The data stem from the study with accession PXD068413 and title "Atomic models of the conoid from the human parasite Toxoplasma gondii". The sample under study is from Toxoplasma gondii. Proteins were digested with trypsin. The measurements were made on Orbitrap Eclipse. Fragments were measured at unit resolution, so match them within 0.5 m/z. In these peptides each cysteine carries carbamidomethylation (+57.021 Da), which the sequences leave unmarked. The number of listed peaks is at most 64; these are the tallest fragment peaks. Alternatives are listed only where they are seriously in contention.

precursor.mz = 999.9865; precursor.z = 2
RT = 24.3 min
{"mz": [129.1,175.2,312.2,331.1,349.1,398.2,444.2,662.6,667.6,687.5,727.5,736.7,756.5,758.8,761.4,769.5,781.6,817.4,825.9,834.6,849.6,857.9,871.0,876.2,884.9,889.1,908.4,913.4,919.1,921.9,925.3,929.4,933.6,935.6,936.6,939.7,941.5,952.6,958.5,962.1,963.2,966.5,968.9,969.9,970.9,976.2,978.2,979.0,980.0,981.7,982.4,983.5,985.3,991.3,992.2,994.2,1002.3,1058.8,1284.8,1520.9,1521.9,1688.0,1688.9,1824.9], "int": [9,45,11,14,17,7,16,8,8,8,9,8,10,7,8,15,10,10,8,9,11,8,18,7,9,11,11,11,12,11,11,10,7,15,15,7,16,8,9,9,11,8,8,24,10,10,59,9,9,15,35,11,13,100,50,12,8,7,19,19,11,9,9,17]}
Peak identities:
y1	175.2
y2	312.2
y6	727.5
y8	929.4
y9	1058.8
y11	1284.8
y13++	769.5
y14++	825.9
b3	349.1
b8	941.5
b15	1688.0
b16	1824.9
y13-NH3	1520.9
b3-H2O	331.1
b4-H2O	444.2
a6	687.5
parent-H2O++	991.3
y13-NH3 isotope	1521.9
b15 isotope	1688.9
Ranking:
1) CSTLPRPEETTITSNHR (0.99)
Mods: only the fixed ones
Molecular formula: C81H135N27O30S
Calculated monoisotopic mass: 1997.9589 Da
Cleavages seen: 8 of 16
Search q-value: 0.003
From protein: Alveolin domain containing intermediate filament IMC14 (ALV9, A0A125YGR4)
Position in protein: 430-446
Protein's organism: Toxoplasma gondii